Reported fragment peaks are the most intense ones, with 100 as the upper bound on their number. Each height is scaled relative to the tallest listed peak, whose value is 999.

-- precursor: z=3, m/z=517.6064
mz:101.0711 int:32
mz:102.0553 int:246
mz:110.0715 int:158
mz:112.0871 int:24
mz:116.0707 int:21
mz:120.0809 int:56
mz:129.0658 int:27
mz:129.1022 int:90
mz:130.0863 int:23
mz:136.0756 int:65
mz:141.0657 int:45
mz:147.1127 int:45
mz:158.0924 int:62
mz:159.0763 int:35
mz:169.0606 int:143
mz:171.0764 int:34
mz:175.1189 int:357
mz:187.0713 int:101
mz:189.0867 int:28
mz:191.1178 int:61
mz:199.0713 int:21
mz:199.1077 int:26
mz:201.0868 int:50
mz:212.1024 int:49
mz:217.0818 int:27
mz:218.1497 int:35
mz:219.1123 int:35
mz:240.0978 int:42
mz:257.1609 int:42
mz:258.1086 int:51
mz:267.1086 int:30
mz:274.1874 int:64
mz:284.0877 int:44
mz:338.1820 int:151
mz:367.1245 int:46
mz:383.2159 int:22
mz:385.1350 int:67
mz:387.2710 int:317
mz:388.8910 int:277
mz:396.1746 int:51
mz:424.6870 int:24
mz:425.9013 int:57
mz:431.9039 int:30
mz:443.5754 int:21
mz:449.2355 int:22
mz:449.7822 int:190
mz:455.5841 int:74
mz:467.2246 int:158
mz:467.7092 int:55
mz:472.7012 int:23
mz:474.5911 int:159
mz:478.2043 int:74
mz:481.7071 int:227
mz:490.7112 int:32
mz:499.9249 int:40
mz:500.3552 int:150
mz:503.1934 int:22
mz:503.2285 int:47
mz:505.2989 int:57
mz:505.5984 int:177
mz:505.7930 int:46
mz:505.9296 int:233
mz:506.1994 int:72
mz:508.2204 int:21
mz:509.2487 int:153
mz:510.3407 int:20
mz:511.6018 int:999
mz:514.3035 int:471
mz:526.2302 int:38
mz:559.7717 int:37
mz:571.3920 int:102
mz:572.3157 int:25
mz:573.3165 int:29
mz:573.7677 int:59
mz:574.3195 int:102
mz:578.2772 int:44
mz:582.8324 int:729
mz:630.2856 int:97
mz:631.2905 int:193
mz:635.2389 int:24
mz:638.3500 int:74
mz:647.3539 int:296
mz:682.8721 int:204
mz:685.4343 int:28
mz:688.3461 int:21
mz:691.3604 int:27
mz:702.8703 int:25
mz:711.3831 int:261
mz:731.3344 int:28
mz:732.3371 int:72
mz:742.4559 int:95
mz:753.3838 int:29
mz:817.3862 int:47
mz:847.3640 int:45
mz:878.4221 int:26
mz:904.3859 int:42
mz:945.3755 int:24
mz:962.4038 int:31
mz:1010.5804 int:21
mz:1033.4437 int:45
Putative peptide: EGAEHERGNAILVR
Estimated confidence: 99%
Modifications: none
Elemental formula: C64H107N23O22
Precursor mass error: +0.8 ppm
Observed mass: 1549.797 Da
Residues the ladder does not order: none
Fragment assignments:
101.0711: int(GA-CO)
102.0553: a1
110.0715: imm H
112.0871: imm R-NH3
129.0658: int(GA)
158.0924: y1-NH3
159.0763: a2
169.0606: b2-H2O
175.1189: y1
187.0713: b2
201.0868: int(AE)
240.0978: b3-H2O
257.1609: y2-NH3
258.1086: b3
267.1086: int(EH)
274.1874: y2
387.2710: y3
396.1746: b7-H2O 2+
424.6870: b8-H2O 2+
431.9039: y11 3+
449.7822: y8 2+
455.5841: y12 3+
474.5911: y13 3+
481.7071: b9-H2O 2+
490.7112: b9 2+
500.3552: y4
505.2989: y9-H2O 2+
505.7930: y9-NH3 2+
506.1994: b5-H2O
511.6018: parent-H2O 3+
514.3035: y9 2+
526.2302: b10 2+
571.3920: y5
573.7677: b11-H2O 2+
574.3195: y10-NH3 2+
582.8324: y10 2+
635.2389: b6-H2O
638.3500: y11-H2O 2+
647.3539: y11 2+
682.8721: y12 2+
685.4343: y6
702.8703: y13-NH3 2+
711.3831: y13 2+
742.4559: y7
962.4038: b9-H2O
1010.5804: y9-NH3
1033.4437: b10-H2O

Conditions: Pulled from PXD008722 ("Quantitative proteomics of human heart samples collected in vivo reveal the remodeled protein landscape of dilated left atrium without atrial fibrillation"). The biological material was derived from Homo sapiens. The sample: material: right atrium biopsy; clinical group: mitral valve regurgitation; fraction: 5. Proteolysis was carried out with trypsin. These are HCD spectra acquired on Q Exactive.